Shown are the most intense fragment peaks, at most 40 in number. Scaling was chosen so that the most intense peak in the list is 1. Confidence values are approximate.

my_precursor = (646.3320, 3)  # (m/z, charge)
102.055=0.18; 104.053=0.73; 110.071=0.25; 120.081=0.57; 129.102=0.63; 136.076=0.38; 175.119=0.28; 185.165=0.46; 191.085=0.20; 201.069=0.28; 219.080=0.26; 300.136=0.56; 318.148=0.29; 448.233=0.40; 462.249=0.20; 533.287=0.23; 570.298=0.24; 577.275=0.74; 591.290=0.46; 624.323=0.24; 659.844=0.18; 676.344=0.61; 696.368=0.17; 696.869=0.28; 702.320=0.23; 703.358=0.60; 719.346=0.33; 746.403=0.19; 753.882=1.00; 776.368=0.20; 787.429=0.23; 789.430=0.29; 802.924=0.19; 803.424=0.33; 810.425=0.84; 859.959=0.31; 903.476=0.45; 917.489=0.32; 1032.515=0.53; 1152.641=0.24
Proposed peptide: MSVLTSASKDGALVEAVCR, very strong
Elemental formula: C80H141N23O28S2
Precursor error: -0.8 ppm
Intensity explained: 61%
Protein match: DUF374 domain-containing protein (Amuc_1640, B2UM16)
Position in protein: 80-98
Neutral mass: 1935.974 Da
Order taken from the database: S8-K9, G11-A12, A16-C18
Peak labels: y1 at 175.119; y4 at 448.233; y5 at 577.275; y6 at 676.344; y7 at 789.430; y9 at 917.489; y10 at 1032.515; y12(2+) at 624.323; y13(2+) at 659.844; y14(2+) at 703.358; y15(2+) at 753.882; y16(2+) at 810.425; y17(2+) at 859.959; y18(2+) at 903.476; b2 at 219.080; b3 at 318.148; b2-18 at 201.069; b3-18 at 300.136; a2 at 191.085; imm E at 102.055; imm M at 104.053

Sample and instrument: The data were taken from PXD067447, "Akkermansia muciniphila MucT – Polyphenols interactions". The sample was prepared from Akkermansia muciniphila ATCC BAA-835. Experimental condition: strain: MucT (ATCC BAA-835); material: cells; medium: basal medium; treatment: vehicle control; time: 12 h. For digestion, trypsin was used. Data were collected with HCD fragmentation on Orbitrap Exploris 480.